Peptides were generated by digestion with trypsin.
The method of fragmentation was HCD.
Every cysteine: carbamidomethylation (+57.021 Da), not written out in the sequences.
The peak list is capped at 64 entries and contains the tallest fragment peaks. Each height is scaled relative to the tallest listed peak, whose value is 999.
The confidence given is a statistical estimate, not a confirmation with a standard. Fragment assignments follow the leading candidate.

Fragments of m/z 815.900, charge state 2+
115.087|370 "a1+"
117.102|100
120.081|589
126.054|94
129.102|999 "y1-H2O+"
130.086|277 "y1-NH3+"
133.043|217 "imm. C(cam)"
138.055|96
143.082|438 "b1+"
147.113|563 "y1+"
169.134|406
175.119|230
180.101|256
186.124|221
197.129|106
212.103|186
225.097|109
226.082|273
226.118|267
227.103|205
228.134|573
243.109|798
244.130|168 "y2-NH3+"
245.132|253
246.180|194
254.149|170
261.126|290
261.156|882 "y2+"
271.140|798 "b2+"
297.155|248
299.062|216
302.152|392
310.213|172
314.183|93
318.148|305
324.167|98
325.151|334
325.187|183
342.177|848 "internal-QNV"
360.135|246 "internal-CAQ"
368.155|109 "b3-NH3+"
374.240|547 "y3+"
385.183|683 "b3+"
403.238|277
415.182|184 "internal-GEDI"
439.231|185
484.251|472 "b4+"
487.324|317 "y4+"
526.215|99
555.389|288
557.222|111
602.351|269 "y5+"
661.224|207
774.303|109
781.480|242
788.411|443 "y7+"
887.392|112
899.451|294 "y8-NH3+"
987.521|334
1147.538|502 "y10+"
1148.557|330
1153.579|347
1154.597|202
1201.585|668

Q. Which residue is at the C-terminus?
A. Lysine, i.e. K.

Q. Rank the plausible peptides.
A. (carb)-VQNVCAQGEDILNK
Match confidence: 0.99
Also possible: none close